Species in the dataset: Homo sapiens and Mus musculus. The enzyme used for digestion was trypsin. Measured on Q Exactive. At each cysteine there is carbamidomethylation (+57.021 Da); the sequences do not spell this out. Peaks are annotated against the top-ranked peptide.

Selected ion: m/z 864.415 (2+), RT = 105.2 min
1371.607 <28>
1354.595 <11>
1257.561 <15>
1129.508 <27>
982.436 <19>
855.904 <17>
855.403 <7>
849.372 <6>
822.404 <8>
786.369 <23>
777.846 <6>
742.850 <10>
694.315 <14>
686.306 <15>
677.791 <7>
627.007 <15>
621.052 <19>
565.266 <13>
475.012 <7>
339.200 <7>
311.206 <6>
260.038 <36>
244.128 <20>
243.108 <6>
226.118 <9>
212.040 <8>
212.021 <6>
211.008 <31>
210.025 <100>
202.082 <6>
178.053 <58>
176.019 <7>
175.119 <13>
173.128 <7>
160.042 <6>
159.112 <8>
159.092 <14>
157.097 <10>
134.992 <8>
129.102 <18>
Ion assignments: 129.102 = a2, 157.097 = b2, 175.119 = y1, 226.118 = b3-H2O, 243.108 = internal-NQ, 244.128 = b3, 339.200 = b4-H2O, 565.266 = y4, 677.791 = y10-NH3^2, 686.306 = y10^2, 694.315 = y5, 742.850 = y11^2, 777.846 = y12-NH3^2, 786.369 = y12^2, 822.404 = y6, 855.403 = precursor-H2O^2, 855.904 = precursor-NH3^2, 982.436 = y7, 1129.508 = y8, 1257.561 = y9, 1354.595 = y10-NH3, 1371.607 = y10
Assignment: GVSINQFCKEFNER (prob. 99%)
Mods: only the fixed ones; Calculated monoisotopic mass: 1726.8097 Da; Bond coverage: 10 of 13; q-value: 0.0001; Neutral mass: 1726.815 Da